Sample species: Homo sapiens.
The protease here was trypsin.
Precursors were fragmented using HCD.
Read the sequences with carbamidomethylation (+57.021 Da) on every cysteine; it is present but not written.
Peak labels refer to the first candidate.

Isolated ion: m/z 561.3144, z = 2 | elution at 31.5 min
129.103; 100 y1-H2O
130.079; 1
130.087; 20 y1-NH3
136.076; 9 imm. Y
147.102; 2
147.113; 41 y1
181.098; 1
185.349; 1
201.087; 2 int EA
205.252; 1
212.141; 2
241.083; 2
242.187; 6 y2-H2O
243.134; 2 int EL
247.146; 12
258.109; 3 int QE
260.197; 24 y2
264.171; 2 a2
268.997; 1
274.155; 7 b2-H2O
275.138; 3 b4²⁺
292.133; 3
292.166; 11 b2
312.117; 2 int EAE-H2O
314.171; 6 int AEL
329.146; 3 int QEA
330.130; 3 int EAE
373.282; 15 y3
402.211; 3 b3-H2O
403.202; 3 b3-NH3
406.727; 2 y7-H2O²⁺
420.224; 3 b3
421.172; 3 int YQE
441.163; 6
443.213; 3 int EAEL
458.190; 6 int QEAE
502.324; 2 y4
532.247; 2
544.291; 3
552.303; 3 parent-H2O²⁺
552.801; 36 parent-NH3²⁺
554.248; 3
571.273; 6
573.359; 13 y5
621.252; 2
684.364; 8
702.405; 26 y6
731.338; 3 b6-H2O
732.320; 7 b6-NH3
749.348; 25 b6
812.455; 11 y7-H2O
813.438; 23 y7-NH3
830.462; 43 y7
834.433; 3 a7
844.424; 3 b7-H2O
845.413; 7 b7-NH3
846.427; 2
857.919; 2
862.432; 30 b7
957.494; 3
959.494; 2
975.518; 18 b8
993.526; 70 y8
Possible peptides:
  KYQEAELLK - confident, 99%
Modified residues: none | Elemental formula: C51H84N12O16 | Calculated monoisotopic mass: 1120.6128 Da | Explained intensity: 90% | Protein: Stathmin-4 (STMN4, Q9H169) | Residues: 106-114 | Protein's organism: Homo sapiens | Neutral mass: 1120.614 Da